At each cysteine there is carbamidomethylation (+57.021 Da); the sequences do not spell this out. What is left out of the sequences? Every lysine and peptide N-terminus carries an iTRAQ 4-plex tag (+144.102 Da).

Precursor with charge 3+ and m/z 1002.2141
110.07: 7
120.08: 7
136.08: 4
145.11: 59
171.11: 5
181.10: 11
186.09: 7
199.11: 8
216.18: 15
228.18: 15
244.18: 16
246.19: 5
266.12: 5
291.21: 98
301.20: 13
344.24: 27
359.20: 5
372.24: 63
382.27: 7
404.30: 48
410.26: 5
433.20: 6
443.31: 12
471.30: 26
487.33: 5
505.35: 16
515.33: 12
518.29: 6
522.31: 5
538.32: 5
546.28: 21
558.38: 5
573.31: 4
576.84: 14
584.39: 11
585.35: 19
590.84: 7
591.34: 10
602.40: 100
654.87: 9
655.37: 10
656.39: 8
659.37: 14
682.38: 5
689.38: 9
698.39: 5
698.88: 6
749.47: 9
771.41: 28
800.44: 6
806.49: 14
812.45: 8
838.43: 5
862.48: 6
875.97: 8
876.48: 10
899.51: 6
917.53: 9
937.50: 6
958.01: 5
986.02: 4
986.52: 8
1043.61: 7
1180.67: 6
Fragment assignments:
| m/z | ion |
|---|---|
| 602.40 | y4 |
| 291.21 | y1 |
| 372.24 | b3 |
| 145.11 | intact tag |
| 404.30 | y2 |
| 771.41 | b7 |
| 344.24 | a3 |
| 471.30 | b4 |
| 585.35 | b5 |
| 244.18 | b1 |
| 505.35 | y3 |
| 216.18 | a1 |
| 806.49 | y6 |
| 301.20 | b2 |
| 443.31 | a4 |
| 584.39 | y4-H2O |
| 181.10 | int(PT-H2O) |
| 876.48 | b15^2+ 13C |
| 655.37 | b10^2+ 13C |
| 591.34 | b9^2+ 13C |
| 654.87 | b10^2+ |
| 917.53 | y7-NH3 |
| 689.38 | b11-H2O^2+ |
| 749.47 | y5 |
| 199.11 | int(PT) |
| 656.39 | b6 |
| 986.52 | b17^2+ 13C |
| 875.97 | b15^2+ |
| 120.08 | Imm-F |
| 1043.61 | b8 |
| 590.84 | b9^2+ |
| 382.27 | int(KH-CO) |
| 186.09 | int(NA) |
| 110.07 | Imm-H |
| 698.88 | b11^2+ 13C |
| 1180.67 | b9 |
| 410.26 | int(KH) |
| 171.11 | int(AV) |
| 522.31 | b8^2+ |
| 487.33 | y3-H2O |
| 698.39 | b11^2+ |
| 266.12 | int(HQ) |
| 538.32 | int(KHQ) |
| 682.38 | y11-H2O^2+ |
| 573.31 | int(NADK) |
| 986.02 | b17^2+ |
| 136.08 | Imm-Y |
Best hit: VGAVNADKHQSLGGQYGVQGFPTIK picked at isotope +1 (prob. 75%); alternatively VGAVNADKHQSLGGQYGVQ(+0.98)GFPTIK (prob. 10%); alternatively anything else (prob. 15%)
Measured neutral mass: 3003.620 Da (M+1 peak)

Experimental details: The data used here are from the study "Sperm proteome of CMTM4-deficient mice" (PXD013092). organism=Mus musculus. The sample: material: sperm; itraq mix: Cmtm4 knockout and wild type. Digestion of the proteins employed trypsin. Recorded on Q Exactive.